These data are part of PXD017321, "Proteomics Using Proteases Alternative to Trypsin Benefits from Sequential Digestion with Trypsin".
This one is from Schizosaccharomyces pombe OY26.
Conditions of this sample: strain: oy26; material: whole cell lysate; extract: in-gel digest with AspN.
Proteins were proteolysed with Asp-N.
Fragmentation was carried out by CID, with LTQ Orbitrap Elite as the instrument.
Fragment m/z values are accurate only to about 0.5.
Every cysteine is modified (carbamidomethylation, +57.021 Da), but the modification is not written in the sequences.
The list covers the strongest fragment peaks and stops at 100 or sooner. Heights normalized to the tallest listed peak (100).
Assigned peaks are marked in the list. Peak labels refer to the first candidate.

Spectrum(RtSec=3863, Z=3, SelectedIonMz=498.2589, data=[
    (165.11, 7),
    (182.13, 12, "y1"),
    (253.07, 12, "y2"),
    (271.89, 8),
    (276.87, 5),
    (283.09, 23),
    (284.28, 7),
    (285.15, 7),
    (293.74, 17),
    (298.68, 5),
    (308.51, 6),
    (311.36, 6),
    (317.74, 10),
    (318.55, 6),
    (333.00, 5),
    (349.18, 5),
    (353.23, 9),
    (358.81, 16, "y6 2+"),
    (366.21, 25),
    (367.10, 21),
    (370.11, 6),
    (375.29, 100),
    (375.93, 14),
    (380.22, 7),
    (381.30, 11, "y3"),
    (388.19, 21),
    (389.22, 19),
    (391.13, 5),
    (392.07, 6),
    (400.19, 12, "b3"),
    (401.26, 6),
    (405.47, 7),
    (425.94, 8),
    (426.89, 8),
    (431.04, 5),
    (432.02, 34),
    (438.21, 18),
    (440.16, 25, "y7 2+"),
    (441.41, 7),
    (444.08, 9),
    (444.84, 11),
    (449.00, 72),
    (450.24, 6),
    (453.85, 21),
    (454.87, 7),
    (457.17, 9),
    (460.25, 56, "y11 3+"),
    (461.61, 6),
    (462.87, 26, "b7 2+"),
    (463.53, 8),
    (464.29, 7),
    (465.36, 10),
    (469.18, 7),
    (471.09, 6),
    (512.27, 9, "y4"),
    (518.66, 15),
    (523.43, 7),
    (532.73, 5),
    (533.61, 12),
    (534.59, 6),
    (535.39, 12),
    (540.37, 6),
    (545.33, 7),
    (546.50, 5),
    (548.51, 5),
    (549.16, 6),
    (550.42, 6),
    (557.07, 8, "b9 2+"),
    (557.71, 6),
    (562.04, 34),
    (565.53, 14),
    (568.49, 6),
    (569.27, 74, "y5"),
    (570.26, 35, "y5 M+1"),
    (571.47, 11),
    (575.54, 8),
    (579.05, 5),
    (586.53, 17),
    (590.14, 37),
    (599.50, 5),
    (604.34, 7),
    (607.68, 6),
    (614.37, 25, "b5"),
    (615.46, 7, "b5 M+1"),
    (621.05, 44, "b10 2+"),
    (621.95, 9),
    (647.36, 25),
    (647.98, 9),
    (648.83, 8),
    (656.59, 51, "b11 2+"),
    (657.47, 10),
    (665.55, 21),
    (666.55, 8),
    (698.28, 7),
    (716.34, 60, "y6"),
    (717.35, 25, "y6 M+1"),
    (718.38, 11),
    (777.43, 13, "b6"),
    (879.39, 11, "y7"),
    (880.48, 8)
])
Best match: DRKTIYFGMKAY
Conf.: 0.99
Mods: none; Monoisotopic mass: 1491.7544 Da; Error: +0.3 ppm; Share of listed intensity explained: 35%; Backbone bonds with an ion: 9 of 11; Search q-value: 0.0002